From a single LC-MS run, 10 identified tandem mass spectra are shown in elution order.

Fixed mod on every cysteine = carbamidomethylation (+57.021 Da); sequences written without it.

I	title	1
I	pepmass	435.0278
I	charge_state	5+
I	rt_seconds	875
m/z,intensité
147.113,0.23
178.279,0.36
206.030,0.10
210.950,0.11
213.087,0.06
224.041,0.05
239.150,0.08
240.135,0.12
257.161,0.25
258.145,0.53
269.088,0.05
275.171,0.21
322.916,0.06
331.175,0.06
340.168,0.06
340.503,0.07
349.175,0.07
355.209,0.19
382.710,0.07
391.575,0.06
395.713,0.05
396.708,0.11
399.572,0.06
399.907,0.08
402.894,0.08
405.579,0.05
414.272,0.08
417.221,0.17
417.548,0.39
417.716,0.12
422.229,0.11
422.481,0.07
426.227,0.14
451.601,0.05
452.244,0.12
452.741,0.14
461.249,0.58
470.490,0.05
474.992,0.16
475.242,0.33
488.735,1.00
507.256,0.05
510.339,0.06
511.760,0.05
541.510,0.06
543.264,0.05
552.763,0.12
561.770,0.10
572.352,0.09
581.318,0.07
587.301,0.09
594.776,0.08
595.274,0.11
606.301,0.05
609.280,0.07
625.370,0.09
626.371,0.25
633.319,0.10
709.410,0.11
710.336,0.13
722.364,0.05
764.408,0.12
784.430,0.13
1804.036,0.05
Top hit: HSRSLKPDGRMSRTTADQK
Confidence: 90%
Fragment annotation:
m/z 147.113: y1
m/z 275.171: y2
m/z 417.548: y11³⁺
m/z 581.318: b5
m/z 709.410: b6
m/z 355.209: b6²⁺
m/z 461.249: b8²⁺
m/z 257.161: y2-H2O
m/z 258.145: y2-NH3
m/z 452.244: b8-H2O²⁺
m/z 331.175: internal SRS

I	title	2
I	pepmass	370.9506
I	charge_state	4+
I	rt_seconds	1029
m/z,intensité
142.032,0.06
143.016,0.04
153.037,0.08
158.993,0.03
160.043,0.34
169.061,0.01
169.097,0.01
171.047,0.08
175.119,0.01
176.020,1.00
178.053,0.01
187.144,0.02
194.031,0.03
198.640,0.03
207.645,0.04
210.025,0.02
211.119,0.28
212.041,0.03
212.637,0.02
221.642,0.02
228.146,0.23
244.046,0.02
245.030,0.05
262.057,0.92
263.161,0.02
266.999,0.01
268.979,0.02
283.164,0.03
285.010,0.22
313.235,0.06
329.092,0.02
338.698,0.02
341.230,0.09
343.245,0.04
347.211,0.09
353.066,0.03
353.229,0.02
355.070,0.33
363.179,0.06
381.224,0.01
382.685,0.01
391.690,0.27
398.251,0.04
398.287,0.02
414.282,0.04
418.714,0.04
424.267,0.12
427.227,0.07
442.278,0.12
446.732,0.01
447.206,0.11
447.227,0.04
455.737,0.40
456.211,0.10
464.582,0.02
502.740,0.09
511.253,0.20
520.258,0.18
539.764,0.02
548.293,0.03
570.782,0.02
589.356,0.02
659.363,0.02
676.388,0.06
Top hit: ARLTEGCSFRRK
Confidence: 99%
Fragment annotation:
m/z 347.211: y5²⁺
m/z 427.227: y6²⁺
m/z 455.737: y7²⁺
m/z 520.258: y8²⁺
m/z 570.782: y9²⁺
m/z 228.146: b2
m/z 341.230: b3
m/z 442.278: b4
m/z 221.642: b4²⁺
m/z 589.356: y4-NH3
m/z 676.388: y5-NH3
m/z 338.698: y5-NH3²⁺
m/z 418.714: y6-NH3²⁺
m/z 446.732: y7-H2O²⁺
m/z 447.227: y7-NH3²⁺
m/z 511.253: y8-H2O²⁺
m/z 211.119: b2-NH3
m/z 424.267: b4-H2O
m/z 212.637: b4-H2O²⁺
m/z 313.235: a3
m/z 414.282: a4

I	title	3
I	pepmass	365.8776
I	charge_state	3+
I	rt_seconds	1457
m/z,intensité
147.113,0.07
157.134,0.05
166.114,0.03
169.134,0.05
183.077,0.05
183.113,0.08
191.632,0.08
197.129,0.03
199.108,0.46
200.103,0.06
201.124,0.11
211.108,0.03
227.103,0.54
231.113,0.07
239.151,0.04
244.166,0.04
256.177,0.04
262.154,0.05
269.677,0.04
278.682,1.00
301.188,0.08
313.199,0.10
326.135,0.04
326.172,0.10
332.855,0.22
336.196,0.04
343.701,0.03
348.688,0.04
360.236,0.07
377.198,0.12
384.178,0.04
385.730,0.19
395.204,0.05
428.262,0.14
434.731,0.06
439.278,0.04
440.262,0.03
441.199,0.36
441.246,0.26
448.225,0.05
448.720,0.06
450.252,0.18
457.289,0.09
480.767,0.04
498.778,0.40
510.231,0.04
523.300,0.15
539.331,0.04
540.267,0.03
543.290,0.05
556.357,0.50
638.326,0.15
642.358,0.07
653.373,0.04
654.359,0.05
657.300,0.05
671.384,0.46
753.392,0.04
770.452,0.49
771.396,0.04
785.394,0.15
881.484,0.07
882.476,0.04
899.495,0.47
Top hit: VPEVDVRGPK
Confidence: 99%
Fragment annotation:
m/z 147.113: y1
m/z 244.166: y2
m/z 301.188: y3
m/z 457.289: y4
m/z 556.357: y5
m/z 278.682: y5²⁺
m/z 671.384: y6
m/z 336.196: y6²⁺
m/z 770.452: y7
m/z 385.730: y7²⁺
m/z 899.495: y8
m/z 450.252: y8²⁺
m/z 498.778: y9²⁺
m/z 332.855: y9³⁺
m/z 197.129: b2
m/z 326.172: b3
m/z 540.267: b5
m/z 439.278: y4-H2O
m/z 440.262: y4-NH3
m/z 539.331: y5-NH3
m/z 653.373: y6-H2O
m/z 654.359: y6-NH3
m/z 881.484: y8-H2O
m/z 882.476: y8-NH3
m/z 441.246: y8-H2O²⁺
m/z 169.134: a2
m/z 199.108: internal PE-CO
m/z 227.103: internal PE
m/z 256.177: internal VR
m/z 313.199: internal VRG
m/z 441.199: internal PEVD
Probable co-eluting peptide: LAQFDYGRK (3+, m/z 366.53): y3 360.236, y4 523.300, y5 638.326, y6 785.394

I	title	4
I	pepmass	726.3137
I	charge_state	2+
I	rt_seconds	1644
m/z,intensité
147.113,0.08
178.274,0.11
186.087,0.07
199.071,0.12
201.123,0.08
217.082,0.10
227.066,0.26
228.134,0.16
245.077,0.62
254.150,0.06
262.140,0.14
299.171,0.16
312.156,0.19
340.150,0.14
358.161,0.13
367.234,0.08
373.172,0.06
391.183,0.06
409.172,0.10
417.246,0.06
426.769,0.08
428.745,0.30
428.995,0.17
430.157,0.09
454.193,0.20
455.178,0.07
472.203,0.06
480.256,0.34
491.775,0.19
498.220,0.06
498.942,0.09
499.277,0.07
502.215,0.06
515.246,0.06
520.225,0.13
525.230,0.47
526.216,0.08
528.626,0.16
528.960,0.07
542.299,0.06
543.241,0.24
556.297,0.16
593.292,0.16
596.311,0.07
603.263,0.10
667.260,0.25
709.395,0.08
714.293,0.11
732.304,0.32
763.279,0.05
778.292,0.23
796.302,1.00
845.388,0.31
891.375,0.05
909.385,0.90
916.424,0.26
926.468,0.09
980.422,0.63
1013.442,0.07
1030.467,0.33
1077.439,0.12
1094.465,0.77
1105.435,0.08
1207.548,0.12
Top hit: EDINAIEM[Oxidation]EEDK
Confidence: 99%
Fragment annotation:
m/z 147.113: y1
m/z 262.140: y2
m/z 391.183: y3
m/z 520.225: y4
m/z 667.260: y5
m/z 796.302: y6
m/z 909.385: y7
m/z 980.422: y8
m/z 1094.465: y9
m/z 1207.548: y10
m/z 245.077: b2
m/z 358.161: b3
m/z 472.203: b4
m/z 543.241: b5
m/z 373.172: y3-H2O
m/z 502.215: y4-H2O
m/z 603.263: y5-CH4SO
m/z 732.304: y6-CH4SO
m/z 778.292: y6-H2O
m/z 845.388: y7-CH4SO
m/z 891.375: y7-H2O
m/z 916.424: y8-CH4SO
m/z 1030.467: y9-CH4SO
m/z 1077.439: y9-NH3
m/z 227.066: b2-H2O
m/z 340.150: b3-H2O
m/z 454.193: b4-H2O
m/z 455.178: b4-NH3
m/z 525.230: b5-H2O
m/z 526.216: b5-NH3
m/z 217.082: a2
m/z 515.246: a5
m/z 186.087: internal NA
m/z 228.134: internal IN
m/z 299.171: internal INA

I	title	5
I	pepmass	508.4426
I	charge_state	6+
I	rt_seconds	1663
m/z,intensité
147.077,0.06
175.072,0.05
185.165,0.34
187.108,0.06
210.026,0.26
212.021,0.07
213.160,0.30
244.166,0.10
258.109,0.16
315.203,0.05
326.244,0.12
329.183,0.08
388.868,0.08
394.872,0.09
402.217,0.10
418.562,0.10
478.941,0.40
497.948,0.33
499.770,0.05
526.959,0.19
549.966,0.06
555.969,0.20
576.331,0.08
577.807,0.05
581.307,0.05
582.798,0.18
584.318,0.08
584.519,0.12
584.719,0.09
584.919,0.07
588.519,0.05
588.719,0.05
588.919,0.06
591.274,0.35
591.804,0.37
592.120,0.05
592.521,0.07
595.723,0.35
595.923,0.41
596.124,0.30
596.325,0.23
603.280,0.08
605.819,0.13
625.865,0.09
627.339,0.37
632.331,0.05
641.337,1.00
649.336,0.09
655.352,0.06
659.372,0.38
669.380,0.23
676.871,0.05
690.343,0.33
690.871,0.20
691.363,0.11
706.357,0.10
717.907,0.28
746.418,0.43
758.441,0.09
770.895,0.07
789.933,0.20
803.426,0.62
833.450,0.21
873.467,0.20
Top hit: AGETVRSRHTSVVSSGPSVLRSTLHEAPK
Confidence: 90%
Fragment annotation:
m/z 244.166: y2
m/z 315.203: y3
m/z 581.307: y5
m/z 576.331: y10²⁺
m/z 625.865: y11²⁺
m/z 669.380: y12²⁺
m/z 717.907: y13²⁺
m/z 478.941: y13³⁺
m/z 746.418: y14²⁺
m/z 497.948: y14³⁺
m/z 789.933: y15²⁺
m/z 526.959: y15³⁺
m/z 833.450: y16²⁺
m/z 555.969: y16³⁺
m/z 258.109: b3
m/z 591.804: b11²⁺
m/z 394.872: b11³⁺
m/z 641.337: b12²⁺
m/z 690.871: b13²⁺
m/z 632.331: b19³⁺
m/z 582.798: b11-H2O²⁺
m/z 147.077: internal SS-CO
m/z 175.072: internal SS
m/z 185.165: internal VL-CO
m/z 187.108: internal SV
m/z 213.160: internal VL

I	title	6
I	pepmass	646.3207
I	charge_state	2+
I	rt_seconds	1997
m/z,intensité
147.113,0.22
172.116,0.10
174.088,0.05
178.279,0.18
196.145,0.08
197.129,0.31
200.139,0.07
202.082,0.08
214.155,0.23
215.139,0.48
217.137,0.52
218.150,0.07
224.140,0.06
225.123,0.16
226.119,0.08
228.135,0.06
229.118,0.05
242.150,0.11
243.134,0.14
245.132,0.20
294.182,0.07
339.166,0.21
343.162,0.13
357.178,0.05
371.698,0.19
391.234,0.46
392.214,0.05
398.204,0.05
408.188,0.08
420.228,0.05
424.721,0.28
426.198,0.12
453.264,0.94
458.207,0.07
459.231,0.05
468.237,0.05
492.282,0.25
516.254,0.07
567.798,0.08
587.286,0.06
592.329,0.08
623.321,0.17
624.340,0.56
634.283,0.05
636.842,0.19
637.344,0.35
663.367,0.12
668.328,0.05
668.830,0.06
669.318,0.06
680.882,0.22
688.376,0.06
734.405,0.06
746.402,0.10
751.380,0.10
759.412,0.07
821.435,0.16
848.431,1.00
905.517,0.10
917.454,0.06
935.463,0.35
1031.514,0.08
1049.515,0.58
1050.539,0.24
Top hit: ELNSPQMTPFK
Confidence: 99%
Fragment annotation:
m/z 147.113: y1
m/z 294.182: y2
m/z 391.234: y3
m/z 492.282: y4
m/z 623.321: y5
m/z 751.380: y6
m/z 848.431: y7
m/z 424.721: y7²⁺
m/z 935.463: y8
m/z 468.237: y8²⁺
m/z 1049.515: y9
m/z 243.134: b2
m/z 357.178: b3
m/z 669.318: b6
m/z 917.454: y8-H2O
m/z 459.231: y8-H2O²⁺
m/z 516.254: y9-H2O²⁺
m/z 225.123: b2-H2O
m/z 339.166: b3-H2O
m/z 426.198: b4-H2O
m/z 215.139: a2
m/z 174.088: internal NS-CO
m/z 200.139: internal LN-CO
m/z 202.082: internal NS
m/z 226.119: internal PQ
m/z 228.135: internal LN
m/z 458.207: internal PQMT

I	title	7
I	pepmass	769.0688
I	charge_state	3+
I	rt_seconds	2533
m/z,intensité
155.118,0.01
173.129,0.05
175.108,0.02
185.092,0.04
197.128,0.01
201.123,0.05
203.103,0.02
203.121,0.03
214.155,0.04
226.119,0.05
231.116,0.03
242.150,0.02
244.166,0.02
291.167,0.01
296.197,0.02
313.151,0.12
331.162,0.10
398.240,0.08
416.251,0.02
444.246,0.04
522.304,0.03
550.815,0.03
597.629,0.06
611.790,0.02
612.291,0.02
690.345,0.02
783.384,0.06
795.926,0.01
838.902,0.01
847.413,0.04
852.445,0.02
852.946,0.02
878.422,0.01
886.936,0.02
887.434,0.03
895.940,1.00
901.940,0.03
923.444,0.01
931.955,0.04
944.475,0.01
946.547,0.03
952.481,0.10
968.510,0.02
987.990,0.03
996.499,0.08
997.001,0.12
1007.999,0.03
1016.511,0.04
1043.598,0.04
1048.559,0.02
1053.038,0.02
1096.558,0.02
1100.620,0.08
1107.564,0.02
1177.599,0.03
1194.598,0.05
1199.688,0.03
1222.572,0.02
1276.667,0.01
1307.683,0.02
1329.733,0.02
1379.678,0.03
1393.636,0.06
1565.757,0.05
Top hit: LSISNSNNFEVGPPAFRIASGK
Confidence: 90%
Fragment annotation:
m/z 291.167: y3
m/z 946.547: y9
m/z 1043.598: y10
m/z 522.304: y10²⁺
m/z 1100.620: y11
m/z 550.815: y11²⁺
m/z 1199.688: y12
m/z 852.445: y16²⁺
m/z 996.499: y19²⁺
m/z 1053.038: y20²⁺
m/z 1096.558: y21²⁺
m/z 201.123: b2
m/z 944.475: y18-NH3²⁺
m/z 987.990: y19-NH3²⁺
m/z 296.197: b3-H2O
m/z 173.129: a2
m/z 852.946: y16²⁺ M+1
m/z 997.001: y19²⁺ M+1

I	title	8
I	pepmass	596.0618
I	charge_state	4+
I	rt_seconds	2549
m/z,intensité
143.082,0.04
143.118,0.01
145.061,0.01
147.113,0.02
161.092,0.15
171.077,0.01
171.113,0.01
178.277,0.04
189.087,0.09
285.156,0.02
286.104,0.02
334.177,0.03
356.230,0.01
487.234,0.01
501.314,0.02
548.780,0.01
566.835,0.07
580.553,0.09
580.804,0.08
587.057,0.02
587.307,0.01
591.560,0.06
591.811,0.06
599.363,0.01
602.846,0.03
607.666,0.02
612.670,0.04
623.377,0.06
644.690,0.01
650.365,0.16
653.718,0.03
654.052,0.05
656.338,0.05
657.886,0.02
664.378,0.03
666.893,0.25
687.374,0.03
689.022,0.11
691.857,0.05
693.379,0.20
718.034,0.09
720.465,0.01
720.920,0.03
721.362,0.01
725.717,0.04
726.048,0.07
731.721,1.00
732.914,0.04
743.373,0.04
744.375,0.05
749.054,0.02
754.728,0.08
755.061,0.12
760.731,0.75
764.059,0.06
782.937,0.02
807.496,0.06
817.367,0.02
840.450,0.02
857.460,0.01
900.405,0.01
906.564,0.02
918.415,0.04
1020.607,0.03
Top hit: TSDELRDTMSLMIRQTIRSK
Confidence: 99%
Fragment annotation:
m/z 147.113: y1
m/z 501.314: y8²⁺
m/z 566.835: y9²⁺
m/z 623.377: y10²⁺
m/z 666.893: y11²⁺
m/z 782.937: y13²⁺
m/z 840.450: y14²⁺
m/z 612.670: y15³⁺
m/z 650.365: y16³⁺
m/z 693.379: y17³⁺
m/z 731.721: y18³⁺
m/z 760.731: y19³⁺
m/z 189.087: b2
m/z 817.367: b7
m/z 918.415: b8
m/z 657.886: y11-H2O²⁺
m/z 171.077: b2-H2O
m/z 286.104: b3-H2O
m/z 900.405: b8-H2O
m/z 161.092: a2
m/z 591.560: parent-H2O⁴⁺
m/z 591.811: parent-NH3⁴⁺
Probable co-eluting peptide: VANVSLLALYK (2+, m/z 595.86): b2 171.113, b3 285.156, y6 720.465, y7 807.496, y8 906.564, y9 1020.607

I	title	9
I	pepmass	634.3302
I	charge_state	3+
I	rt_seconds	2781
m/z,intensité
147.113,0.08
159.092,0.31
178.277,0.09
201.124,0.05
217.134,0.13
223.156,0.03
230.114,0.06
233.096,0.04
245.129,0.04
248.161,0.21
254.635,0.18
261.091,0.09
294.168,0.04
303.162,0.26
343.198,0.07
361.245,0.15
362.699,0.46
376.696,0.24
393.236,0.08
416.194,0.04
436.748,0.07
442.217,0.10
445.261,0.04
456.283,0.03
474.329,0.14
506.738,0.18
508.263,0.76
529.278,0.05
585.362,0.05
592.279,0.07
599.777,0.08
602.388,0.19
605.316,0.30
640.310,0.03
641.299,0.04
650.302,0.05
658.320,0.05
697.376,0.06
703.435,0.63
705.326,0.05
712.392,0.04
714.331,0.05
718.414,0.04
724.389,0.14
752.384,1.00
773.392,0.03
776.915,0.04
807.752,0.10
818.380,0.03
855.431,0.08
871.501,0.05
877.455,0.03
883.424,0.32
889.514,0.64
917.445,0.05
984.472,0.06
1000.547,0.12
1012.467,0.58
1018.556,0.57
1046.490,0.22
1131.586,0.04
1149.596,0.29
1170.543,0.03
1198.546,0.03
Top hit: RHVDPFMEWTQIITK
Confidence: 99%
Fragment annotation:
m/z 147.113: y1
m/z 248.161: y2
m/z 361.245: y3
m/z 474.329: y4
m/z 602.388: y5
m/z 703.435: y6
m/z 889.514: y7
m/z 445.261: y7²⁺
m/z 1018.556: y8
m/z 1149.596: y9
m/z 294.168: b2
m/z 393.236: b3
m/z 508.263: b4
m/z 254.635: b4²⁺
m/z 605.316: b5
m/z 303.162: b5²⁺
m/z 752.384: b6
m/z 376.696: b6²⁺
m/z 883.424: b7
m/z 442.217: b7²⁺
m/z 1012.467: b8
m/z 506.738: b8²⁺
m/z 1198.546: b9
m/z 599.777: b9²⁺
m/z 650.302: b10²⁺
m/z 714.331: b11²⁺
m/z 585.362: y5-NH3
m/z 871.501: y7-H2O
m/z 436.748: y7-NH3²⁺
m/z 1000.547: y8-H2O
m/z 1131.586: y9-H2O
m/z 641.299: b10-H2O²⁺
m/z 705.326: b11-H2O²⁺
m/z 724.389: a6
m/z 855.431: a7
m/z 984.472: a8
m/z 217.134: internal PF-CO
m/z 230.114: internal TQ
m/z 233.096: internal ME-CO
m/z 245.129: internal PF
m/z 261.091: internal ME
m/z 343.198: internal TQI
m/z 416.194: internal WTQ
m/z 456.283: internal TQII
m/z 529.278: internal WTQI
m/z 159.092: imm(W)

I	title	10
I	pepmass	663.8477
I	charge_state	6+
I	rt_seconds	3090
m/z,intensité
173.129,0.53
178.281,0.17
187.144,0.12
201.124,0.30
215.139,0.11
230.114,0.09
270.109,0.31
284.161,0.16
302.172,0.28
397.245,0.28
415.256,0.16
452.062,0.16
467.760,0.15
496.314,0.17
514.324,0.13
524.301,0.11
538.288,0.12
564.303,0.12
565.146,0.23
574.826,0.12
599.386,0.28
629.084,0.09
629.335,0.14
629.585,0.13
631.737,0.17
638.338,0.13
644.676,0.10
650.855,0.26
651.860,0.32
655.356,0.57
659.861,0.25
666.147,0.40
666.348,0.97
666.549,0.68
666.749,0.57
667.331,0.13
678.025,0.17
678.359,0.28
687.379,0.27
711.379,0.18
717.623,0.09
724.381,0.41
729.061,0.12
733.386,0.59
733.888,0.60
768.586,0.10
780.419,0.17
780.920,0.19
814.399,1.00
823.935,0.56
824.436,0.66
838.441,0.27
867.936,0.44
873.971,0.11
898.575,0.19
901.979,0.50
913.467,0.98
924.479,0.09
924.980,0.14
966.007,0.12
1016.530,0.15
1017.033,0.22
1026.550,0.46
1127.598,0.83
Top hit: RLAEVVHELTSTEPGDIVTQGVSWAAVAERVGTRSEK
Confidence: 90%
Fragment annotation:
m/z 651.860: y12²⁺
m/z 687.379: y13²⁺
m/z 780.419: y14²⁺
m/z 823.935: y15²⁺
m/z 901.979: y17²⁺
m/z 966.007: y18²⁺
m/z 1016.530: y19²⁺
m/z 678.025: y19³⁺
m/z 838.441: y24³⁺
m/z 467.760: b8²⁺
m/z 524.301: b9²⁺
m/z 574.826: b10²⁺
m/z 733.386: b13²⁺
m/z 867.936: b16²⁺
m/z 924.479: b17²⁺
m/z 659.861: b12-H2O²⁺
m/z 724.381: b13-H2O²⁺
m/z 270.109: internal PGD
m/z 678.359: y19³⁺ M+1
m/z 733.888: b13²⁺ M+1
m/z 780.920: y14²⁺ M+1
m/z 824.436: y15²⁺ M+1
m/z 924.980: b17²⁺ M+1
m/z 1017.033: y19²⁺ M+1
Probable co-eluting peptide: SLTLVFEYLDK (2+, m/z 664.36): b2 201.124, b3 302.172, b4 415.256, b5 514.324, y4 538.288, y5 667.331, y6 814.399, y7 913.467, y8 1026.550, y9 1127.598

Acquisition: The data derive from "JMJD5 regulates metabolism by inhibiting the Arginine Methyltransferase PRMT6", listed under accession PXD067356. The study covers Homo sapiens and Mus musculus. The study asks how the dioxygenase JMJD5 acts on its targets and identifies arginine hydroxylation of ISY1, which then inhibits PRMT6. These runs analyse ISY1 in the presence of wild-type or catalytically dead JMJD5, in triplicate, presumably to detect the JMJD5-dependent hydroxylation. Sample conditions: genotype: JMJD5 catalytically dead mutant. Enzyme used for proteolysis: trypsin. The mass spectrometer used was Orbitrap Fusion Lumos, with HCD as the fragmentation method.